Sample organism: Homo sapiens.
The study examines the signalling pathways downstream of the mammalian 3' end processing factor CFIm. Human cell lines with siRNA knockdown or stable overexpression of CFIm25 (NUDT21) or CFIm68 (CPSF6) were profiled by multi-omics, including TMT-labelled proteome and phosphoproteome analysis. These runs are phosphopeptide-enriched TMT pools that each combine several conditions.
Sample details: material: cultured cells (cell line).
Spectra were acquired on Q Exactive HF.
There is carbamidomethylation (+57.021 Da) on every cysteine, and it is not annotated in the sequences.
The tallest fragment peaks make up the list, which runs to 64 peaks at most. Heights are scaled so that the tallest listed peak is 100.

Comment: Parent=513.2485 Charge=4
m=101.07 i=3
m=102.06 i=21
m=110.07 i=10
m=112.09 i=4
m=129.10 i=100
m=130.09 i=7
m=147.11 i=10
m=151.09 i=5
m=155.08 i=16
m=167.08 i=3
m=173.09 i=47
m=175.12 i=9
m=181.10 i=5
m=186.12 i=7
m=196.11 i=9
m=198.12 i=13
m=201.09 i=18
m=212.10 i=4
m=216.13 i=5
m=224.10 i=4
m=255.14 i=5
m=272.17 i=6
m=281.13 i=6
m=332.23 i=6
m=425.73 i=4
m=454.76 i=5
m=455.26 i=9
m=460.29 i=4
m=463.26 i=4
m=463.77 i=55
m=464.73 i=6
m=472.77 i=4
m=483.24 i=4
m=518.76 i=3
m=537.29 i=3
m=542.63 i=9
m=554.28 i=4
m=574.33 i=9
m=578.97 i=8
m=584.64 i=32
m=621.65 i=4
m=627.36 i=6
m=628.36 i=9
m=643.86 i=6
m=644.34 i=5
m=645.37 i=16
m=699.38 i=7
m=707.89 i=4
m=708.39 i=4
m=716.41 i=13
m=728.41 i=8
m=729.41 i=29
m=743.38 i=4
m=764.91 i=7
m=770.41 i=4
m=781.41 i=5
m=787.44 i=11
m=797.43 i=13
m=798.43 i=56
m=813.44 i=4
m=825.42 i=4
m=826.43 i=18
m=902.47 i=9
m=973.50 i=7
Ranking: {"AEGS[Phospho]PNQGKKADAAANQGKK": "99%"}
PTMs: phosphorylation on S4
Chemical formula: C80H137N28O33P
Monoisotopic mass: 2048.9640 Da
Precursor error: +0.4 ppm
Cleavages seen: 14 of 19
Protein match: Ribosome-binding protein 1 (RRBP1, Q9P2E9)
Residues: 580-599
Precursor neutral mass: 2048.965 Da
Ions assigned:
m=101.07 i=3 "immonium Q"
m=102.06 i=21 "immonium E"
m=110.07 i=10 "n/a"
m=112.09 i=4 "n/a"
m=129.10 i=100 "y1-H2O"
m=130.09 i=7 "y1-NH3"
m=147.11 i=10 "y1"
m=151.09 i=5 "n/a"
m=155.08 i=16 "n/a"
m=167.08 i=3 "n/a"
m=173.09 i=47 "a2"
m=175.12 i=9 "n/a"
m=181.10 i=5 "n/a"
m=186.12 i=7 "n/a"
m=196.11 i=9 "n/a"
m=198.12 i=13 "n/a"
m=201.09 i=18 "b2"
m=212.10 i=4 "n/a"
m=216.13 i=5 "n/a"
m=224.10 i=4 "n/a"
m=255.14 i=5 "n/a"
m=272.17 i=6 "n/a"
m=281.13 i=6 "n/a"
m=332.23 i=6 "y3"
m=425.73 i=4 "n/a"
m=454.76 i=5 "n/a"
m=455.26 i=9 "n/a"
m=460.29 i=4 "y4"
m=463.26 i=4 "n/a"
m=463.77 i=55 "n/a"
m=464.73 i=6 "n/a"
m=472.77 i=4 "n/a"
m=483.24 i=4 "n/a"
m=518.76 i=3 "n/a"
m=537.29 i=3 "n/a"
m=542.63 i=9 "y16³⁺"
m=554.28 i=4 "n/a"
m=574.33 i=9 "y5"
m=578.97 i=8 "n/a"
m=584.64 i=32 "n/a"
m=621.65 i=4 "n/a"
m=627.36 i=6 "n/a"
m=628.36 i=9 "n/a"
m=643.86 i=6 "y13²⁺"
m=644.34 i=5 "n/a"
m=645.37 i=16 "y6"
m=699.38 i=7 "y7-NH3"
m=707.89 i=4 "y14²⁺"
m=708.39 i=4 "y14²⁺ isotope"
m=716.41 i=13 "y7"
m=728.41 i=8 "n/a"
m=729.41 i=29 "n/a"
m=743.38 i=4 "n/a"
m=764.91 i=7 "y15²⁺"
m=770.41 i=4 "y8-NH3"
m=781.41 i=5 "n/a"
m=787.44 i=11 "y8"
m=797.43 i=13 "n/a"
m=798.43 i=56 "n/a"
m=813.44 i=4 "y16²⁺"
m=825.42 i=4 "n/a"
m=826.43 i=18 "n/a"
m=902.47 i=9 "y9"
m=973.50 i=7 "y10"